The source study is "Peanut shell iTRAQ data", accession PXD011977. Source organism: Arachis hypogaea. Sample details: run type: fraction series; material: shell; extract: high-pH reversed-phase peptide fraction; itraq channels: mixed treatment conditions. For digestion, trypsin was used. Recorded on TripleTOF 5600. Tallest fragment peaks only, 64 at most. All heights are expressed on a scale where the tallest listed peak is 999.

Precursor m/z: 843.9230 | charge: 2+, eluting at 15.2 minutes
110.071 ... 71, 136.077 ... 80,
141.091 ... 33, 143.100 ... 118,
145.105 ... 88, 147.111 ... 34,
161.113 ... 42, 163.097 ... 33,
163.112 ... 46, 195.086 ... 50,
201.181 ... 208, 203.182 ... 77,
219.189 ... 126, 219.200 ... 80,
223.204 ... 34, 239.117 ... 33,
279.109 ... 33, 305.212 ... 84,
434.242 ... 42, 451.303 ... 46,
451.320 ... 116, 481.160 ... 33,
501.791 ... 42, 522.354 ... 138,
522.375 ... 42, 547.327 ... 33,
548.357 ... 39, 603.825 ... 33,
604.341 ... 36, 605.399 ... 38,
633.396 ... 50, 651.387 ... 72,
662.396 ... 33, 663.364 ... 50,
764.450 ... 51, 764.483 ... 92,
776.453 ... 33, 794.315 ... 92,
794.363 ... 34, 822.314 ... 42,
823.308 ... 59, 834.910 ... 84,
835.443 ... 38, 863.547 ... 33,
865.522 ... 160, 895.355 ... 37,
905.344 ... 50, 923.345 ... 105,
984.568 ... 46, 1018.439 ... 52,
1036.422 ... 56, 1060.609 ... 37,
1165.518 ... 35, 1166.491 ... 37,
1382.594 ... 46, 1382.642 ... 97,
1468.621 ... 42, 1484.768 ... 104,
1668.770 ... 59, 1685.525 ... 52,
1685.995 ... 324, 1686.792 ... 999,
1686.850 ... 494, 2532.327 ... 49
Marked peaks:
m/z 451.32: y1
m/z 522.35: y2
m/z 651.39: y3
m/z 764.48: y4
m/z 865.52: y5
m/z 501.79: y6 2+
m/z 1484.77: y10
m/z 481.16: b4
m/z 822.31: b7
m/z 923.35: b8
m/z 1036.42: b9
m/z 633.40: y3-H2O
m/z 984.57: y6-H2O
m/z 905.34: b8-H2O
m/z 1018.44: b9-H2O
m/z 895.36: a8
m/z 834.91: precursor-H2O 2+
m/z 110.07: imm H
m/z 136.08: imm Y
m/z 305.21: tag ion
First choice: SDYDFGHTLEAK[iTRAQ8plex] 99%
Precursor error: +6.6 ppm; Intensity explained: 27%; Bonds covered: 8 of 11; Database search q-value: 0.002; Protein's organism: Arachis hypogaea; Order not shown by the fragments: S1-D2, Y3-D4, F5-G6